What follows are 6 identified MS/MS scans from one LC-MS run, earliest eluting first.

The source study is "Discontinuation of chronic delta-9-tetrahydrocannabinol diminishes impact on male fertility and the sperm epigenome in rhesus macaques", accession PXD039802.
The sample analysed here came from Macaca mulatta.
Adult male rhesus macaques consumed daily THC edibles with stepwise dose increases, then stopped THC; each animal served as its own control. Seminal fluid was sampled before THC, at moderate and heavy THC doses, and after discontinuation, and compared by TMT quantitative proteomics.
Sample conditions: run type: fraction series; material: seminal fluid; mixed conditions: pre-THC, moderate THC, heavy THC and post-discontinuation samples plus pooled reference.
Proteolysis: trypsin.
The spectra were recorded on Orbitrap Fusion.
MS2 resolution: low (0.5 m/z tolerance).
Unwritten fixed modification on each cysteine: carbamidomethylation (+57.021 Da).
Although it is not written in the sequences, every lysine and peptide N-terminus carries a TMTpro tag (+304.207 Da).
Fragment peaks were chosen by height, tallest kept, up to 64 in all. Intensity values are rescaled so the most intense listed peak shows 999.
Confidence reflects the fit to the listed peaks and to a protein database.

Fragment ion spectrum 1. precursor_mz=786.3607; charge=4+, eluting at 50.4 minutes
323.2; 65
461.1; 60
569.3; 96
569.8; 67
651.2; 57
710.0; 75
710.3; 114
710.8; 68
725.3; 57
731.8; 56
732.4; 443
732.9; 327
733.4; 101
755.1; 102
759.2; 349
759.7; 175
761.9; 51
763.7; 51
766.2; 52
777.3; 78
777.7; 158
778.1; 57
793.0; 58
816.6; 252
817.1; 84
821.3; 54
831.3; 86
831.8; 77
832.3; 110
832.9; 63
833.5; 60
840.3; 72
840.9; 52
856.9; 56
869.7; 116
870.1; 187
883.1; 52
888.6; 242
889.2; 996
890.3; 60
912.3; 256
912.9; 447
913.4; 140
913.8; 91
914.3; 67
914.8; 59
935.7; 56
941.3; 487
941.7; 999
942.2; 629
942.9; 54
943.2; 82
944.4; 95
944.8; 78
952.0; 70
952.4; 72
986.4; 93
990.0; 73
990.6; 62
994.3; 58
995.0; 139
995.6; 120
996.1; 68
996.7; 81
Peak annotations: 569.3 is y7^2 | 732.4 is y10^2 | 832.3 is y12^2 | 912.9 is y13^2 | 986.4 is y14^2 | 889.2 is b13^2 | 831.3 is b12-H2O^2
Interpretation: CCSAGCATFCSLPNDKEGSCPR 0.90
Molecular formula: C114[13C]14H206N34[15N]4O43S5 | Calculated monoisotopic mass: 3141.4056 Da | Cleavages seen: 6 of 21 | From protein: WAP four-disulfide core domain protein 2 (WFDC2, F7HII1) | Measured neutral mass: 3141.414 Da | Residues whose order the peaks leave open: C1-T8, S11-L12, N14-D15, K16-R22

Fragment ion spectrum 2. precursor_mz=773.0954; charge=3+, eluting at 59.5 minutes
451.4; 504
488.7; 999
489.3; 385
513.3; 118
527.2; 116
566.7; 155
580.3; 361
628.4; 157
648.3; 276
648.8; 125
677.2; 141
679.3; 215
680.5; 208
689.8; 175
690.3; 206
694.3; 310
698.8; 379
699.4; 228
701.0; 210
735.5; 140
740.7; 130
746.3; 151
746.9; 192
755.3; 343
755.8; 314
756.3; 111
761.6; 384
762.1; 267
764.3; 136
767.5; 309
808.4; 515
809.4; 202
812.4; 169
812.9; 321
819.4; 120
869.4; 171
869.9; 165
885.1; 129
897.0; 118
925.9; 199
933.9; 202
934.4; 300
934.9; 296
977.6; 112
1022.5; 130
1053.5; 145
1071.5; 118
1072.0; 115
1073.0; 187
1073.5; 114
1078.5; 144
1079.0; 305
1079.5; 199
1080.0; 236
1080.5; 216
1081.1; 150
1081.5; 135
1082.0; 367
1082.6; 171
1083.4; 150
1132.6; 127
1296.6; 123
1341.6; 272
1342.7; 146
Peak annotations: 451.4 is y1 | 580.3 is y2 | 694.3 is y3 | 808.4 is y4 | 1022.5 is y6 | 1341.6 is y9 | 488.7 is b6^2 | 1132.6 is b8 | 566.7 is b8^2 | 648.3 is b9^2 | 698.8 is b10^2 | 755.3 is b11^2 | 812.9 is b12^2 | 869.4 is b13^2 | 934.4 is b14^2 | 689.8 is b10-H2O^2 | 809.4 is y4+i | 1342.7 is y9+i
Interpretation: LRTEGDGVYTLNNEK 0.99
Molecular formula: C88[13C]14H167N23[15N]4O33 | Calculated monoisotopic mass: 2316.2571 Da | Cleavages seen: 8 of 14 | Measured neutral mass: 2316.264 Da | Residues whose order the peaks leave open: L1-D6, G7-V8

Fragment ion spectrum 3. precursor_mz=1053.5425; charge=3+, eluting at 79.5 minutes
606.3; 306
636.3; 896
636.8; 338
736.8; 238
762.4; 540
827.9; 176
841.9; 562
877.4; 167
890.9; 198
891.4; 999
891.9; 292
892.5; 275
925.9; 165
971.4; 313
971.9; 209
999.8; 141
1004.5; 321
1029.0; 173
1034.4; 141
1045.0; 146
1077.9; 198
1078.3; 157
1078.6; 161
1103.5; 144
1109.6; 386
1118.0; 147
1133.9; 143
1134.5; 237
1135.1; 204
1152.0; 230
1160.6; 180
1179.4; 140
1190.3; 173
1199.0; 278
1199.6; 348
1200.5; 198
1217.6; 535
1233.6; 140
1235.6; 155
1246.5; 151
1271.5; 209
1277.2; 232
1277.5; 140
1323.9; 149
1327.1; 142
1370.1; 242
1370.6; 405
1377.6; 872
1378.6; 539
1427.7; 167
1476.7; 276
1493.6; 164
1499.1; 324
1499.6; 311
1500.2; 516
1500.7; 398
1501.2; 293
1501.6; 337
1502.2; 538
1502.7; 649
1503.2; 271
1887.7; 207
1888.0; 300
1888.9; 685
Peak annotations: 606.3 is y6 | 762.4 is y8 | 891.4 is y9 | 1004.5 is y10 | 1103.5 is y11 | 1160.6 is y12 | 1217.6 is y13 | 1476.7 is y15 | 1888.0 is y20 | 1246.5 is y23^2 | 1370.6 is y25^2 | 1271.5 is b6 | 636.3 is b6^2 | 736.8 is b9^2 | 841.9 is b11^2 | 971.4 is b13^2 | 999.8 is b14^2 | 1077.9 is b16^2 | 1134.5 is b17^2 | 1199.6 is b18^2 | 1277.2 is b20^2 | 1190.3 is b18-H2O^2 | 1327.1 is y24^2 or b21^2 | 1377.6 is y14 or b22^2
Interpretation: DSCKGDSGGPLVCGGVLEGVVTSGSR 0.99
Molecular formula: C118[13C]14H222N34[15N]4O46S2 | Calculated monoisotopic mass: 3157.5993 Da | Cleavages seen: 12 of 25 | From protein: Complement factor D (CFD, F6YBP7) | Measured neutral mass: 3157.606 Da | Residues whose order the peaks leave open: S2-C3, K4-D6, S7-G9, P10-L11, V12-C13, G19-V20, V21-R26

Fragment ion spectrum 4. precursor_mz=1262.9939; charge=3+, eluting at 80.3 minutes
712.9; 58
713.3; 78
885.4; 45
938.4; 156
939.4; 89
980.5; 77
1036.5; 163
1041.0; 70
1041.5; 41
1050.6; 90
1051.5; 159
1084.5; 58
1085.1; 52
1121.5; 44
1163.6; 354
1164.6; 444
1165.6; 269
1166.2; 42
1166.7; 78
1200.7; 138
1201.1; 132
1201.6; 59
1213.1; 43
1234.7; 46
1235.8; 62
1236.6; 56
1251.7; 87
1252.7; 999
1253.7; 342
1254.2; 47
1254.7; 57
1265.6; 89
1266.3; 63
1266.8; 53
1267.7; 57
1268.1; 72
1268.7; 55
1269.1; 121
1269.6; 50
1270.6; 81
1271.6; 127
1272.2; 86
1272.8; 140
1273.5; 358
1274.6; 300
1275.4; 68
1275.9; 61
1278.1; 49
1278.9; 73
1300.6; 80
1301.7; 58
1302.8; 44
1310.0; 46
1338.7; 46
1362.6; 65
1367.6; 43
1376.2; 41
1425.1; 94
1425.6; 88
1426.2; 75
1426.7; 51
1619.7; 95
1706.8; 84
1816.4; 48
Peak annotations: 1036.5 is y6 | 1164.6 is y7 | 1265.6 is y8 | 1362.6 is y9 | 1619.7 is y11 | 1706.8 is y12 | 1425.6 is y20^2 | 938.4 is b6 | 1041.0 is b14^2 | 1084.5 is b15^2 | 1213.1 is b17^2 | 1376.2 is b20^2 | 1252.7 is b18-H2O^2 | 1165.6 is y7+i
Interpretation: DCGSVDGVIKEVNVSPCPTQPCQLSK 0.90
Molecular formula: C142[13C]21H271N37[15N]6O52S3 | Calculated monoisotopic mass: 3785.9572 Da | Cleavages seen: 7 of 25 | Measured neutral mass: 3785.960 Da | Residues whose order the peaks leave open: D1-D6, G7-V14, P16-C17, P21-K26

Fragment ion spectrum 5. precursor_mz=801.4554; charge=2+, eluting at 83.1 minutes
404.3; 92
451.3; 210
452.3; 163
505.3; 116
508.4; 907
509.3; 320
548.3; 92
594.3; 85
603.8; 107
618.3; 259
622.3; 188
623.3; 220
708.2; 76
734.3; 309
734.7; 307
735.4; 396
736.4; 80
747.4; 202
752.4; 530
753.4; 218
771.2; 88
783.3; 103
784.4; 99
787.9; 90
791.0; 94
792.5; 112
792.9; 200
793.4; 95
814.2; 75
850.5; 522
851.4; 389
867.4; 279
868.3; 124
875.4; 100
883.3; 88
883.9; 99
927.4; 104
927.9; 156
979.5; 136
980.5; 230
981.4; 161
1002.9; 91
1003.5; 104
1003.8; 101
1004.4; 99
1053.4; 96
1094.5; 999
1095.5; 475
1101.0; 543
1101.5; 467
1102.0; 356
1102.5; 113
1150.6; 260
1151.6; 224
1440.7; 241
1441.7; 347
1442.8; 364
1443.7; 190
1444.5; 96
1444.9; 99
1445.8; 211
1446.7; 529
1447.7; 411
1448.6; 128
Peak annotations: 451.3 is y1 | 508.4 is y2 | 623.3 is y3 | 752.4 is y4 | 867.4 is y5 | 980.5 is y6 | 1150.6 is y8 | 452.3 is b1 | 622.3 is b3 | 735.4 is b4 | 850.5 is b5 | 979.5 is b6 | 1094.5 is b7 | 594.3 is a3 | 792.5 is precursor-H2O^2 | 736.4 is b4+i | 753.4 is y4+i | 868.3 is y5+i | 981.4 is y6+i | 1095.5 is b7+i
Interpretation: FGLLDEDGK 0.99
Molecular formula: C60[13C]14H118N12[15N]4O22 | Calculated monoisotopic mass: 1600.8958 Da | Cleavages seen: 7 of 8 | Measured neutral mass: 1600.896 Da | Residues whose order the peaks leave open: G2-L3

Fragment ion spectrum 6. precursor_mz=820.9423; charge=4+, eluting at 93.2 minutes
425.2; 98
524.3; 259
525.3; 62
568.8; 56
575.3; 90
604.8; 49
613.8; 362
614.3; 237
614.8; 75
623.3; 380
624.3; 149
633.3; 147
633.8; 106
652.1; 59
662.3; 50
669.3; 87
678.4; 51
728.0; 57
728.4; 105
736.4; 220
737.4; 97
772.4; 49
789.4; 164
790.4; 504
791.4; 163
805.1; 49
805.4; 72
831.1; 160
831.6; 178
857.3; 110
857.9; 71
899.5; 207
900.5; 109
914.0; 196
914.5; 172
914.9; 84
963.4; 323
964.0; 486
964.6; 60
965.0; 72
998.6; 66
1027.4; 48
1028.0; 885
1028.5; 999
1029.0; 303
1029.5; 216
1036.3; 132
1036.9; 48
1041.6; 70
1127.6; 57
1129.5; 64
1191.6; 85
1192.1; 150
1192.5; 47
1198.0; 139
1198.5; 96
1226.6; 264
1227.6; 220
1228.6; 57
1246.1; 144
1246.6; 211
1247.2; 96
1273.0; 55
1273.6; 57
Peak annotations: 425.2 is y3 | 524.3 is y4 | 623.3 is y5 | 736.4 is y6 | 899.5 is y7 | 1028.5 is y8 | 1129.5 is y9 | 1226.6 is y10 | 613.8 is y10^2 | 678.4 is y11^2 | 1198.0 is y20^2 | 1246.6 is y21^2 | 831.1 is y21^3 | 575.3 is b4 | 662.3 is b5 | 790.4 is b6 | 857.3 is b14^2 | 914.0 is b15^2 | 963.4 is b16^2 | 1028.0 is b17^2 | 1192.1 is b20^2 | 1273.6 is b21^2 | 1036.3 is b26^3 | 772.4 is b6-H2O | 728.4 is y18^3 or y12^2 | 525.3 is y4+i | 624.3 is y5+i | 737.4 is y6+i | 791.4 is b6+i | 900.5 is y7+i | 1227.6 is y10+i
Interpretation: GVGGSQPPDIDRTELVEPTEYLVVHLR 0.99
Molecular formula: C139[13C]7H235N37[15N]2O46 | Calculated monoisotopic mass: 3279.7424 Da | Cleavages seen: 16 of 26 | From protein: Aminopeptidase (ANPEP, F6VKN1) | Measured neutral mass: 3279.740 Da | Residues whose order the peaks leave open: G1-G4, P8-E14, H25-L26